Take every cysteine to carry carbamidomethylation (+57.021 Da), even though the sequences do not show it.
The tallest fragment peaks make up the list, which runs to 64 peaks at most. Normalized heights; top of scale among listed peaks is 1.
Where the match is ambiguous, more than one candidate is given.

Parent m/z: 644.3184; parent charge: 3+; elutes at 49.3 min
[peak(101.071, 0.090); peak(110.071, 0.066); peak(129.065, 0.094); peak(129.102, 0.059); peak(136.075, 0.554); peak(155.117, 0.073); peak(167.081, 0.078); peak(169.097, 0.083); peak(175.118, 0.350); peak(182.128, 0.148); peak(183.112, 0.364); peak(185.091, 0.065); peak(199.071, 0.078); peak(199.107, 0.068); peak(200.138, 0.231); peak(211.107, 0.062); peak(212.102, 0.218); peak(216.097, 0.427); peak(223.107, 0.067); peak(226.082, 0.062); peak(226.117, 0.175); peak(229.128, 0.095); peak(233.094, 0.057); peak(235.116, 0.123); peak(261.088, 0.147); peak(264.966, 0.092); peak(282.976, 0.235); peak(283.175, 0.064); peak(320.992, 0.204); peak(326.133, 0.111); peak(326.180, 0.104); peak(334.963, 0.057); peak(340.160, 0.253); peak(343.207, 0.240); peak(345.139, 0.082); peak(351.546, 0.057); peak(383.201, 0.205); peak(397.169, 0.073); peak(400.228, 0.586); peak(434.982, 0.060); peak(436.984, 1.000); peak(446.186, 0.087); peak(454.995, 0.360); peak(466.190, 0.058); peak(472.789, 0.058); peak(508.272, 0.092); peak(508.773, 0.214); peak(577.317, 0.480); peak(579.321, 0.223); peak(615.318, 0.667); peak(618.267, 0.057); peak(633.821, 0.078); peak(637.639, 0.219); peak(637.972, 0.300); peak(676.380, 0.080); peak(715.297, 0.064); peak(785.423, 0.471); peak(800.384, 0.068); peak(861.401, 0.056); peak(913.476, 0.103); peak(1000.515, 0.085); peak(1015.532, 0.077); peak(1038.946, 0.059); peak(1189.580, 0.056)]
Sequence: TNETPSLTSSQGLSQPQR
Probability: 99%
Molecular formula: C78H131N25O32
Explained intensity: 29%
Backbone bonds with an ion: 9 of 17
Measured neutral mass: 1929.933 Da
Stretches of unproven order: T1-N2, P5-S9, G12-L13, S14-Q15, P16-Q17
Ions assigned:
[peak(101.071, 0.090) Q immonium; peak(110.071, 0.066) ?; peak(129.065, 0.094) ?; peak(129.102, 0.059) ?; peak(136.075, 0.554) ?; peak(155.117, 0.073) ?; peak(167.081, 0.078) ?; peak(169.097, 0.083) ?; peak(175.118, 0.350) y1; peak(182.128, 0.148) ?; peak(183.112, 0.364) ?; peak(185.091, 0.065) ?; peak(199.071, 0.078) b2-NH3; peak(199.107, 0.068) ?; peak(200.138, 0.231) ?; peak(211.107, 0.062) ?; peak(212.102, 0.218) ?; peak(216.097, 0.427) b2; peak(223.107, 0.067) ?; peak(226.082, 0.062) ?; peak(226.117, 0.175) ?; peak(229.128, 0.095) ?; peak(233.094, 0.057) ?; peak(235.116, 0.123) ?; peak(261.088, 0.147) ?; peak(264.966, 0.092) ?; peak(282.976, 0.235) ?; peak(283.175, 0.064) ?; peak(320.992, 0.204) ?; peak(326.133, 0.111) ?; peak(326.180, 0.104) ?; peak(334.963, 0.057) ?; peak(340.160, 0.253) ?; peak(343.207, 0.240) ?; peak(345.139, 0.082) b3; peak(351.546, 0.057) ?; peak(383.201, 0.205) y3-NH3; peak(397.169, 0.073) ?; peak(400.228, 0.586) y3; peak(434.982, 0.060) ?; peak(436.984, 1.000) ?; peak(446.186, 0.087) b4; peak(454.995, 0.360) ?; peak(466.190, 0.058) ?; peak(472.789, 0.058) ?; peak(508.272, 0.092) ?; peak(508.773, 0.214) ?; peak(577.317, 0.480) ?; peak(579.321, 0.223) ?; peak(615.318, 0.667) y5; peak(618.267, 0.057) ?; peak(633.821, 0.078) ?; peak(637.639, 0.219) ?; peak(637.972, 0.300) ?; peak(676.380, 0.080) ?; peak(715.297, 0.064) ?; peak(785.423, 0.471) y7; peak(800.384, 0.068) ?; peak(861.401, 0.056) ?; peak(913.476, 0.103) y8; peak(1000.515, 0.085) y9; peak(1015.532, 0.077) ?; peak(1038.946, 0.059) ?; peak(1189.580, 0.056) ?]

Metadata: The sample originates from Brugia malayi. The sample: material: whole worms; time: adult female; treatment: PNGase F deglycosylation in 18O water; extract: total tryptic peptides (no enrichment). The proteins underwent trypsin digestion. Tandem mass spectra were obtained on Q Exactive by means of HCD fragmentation.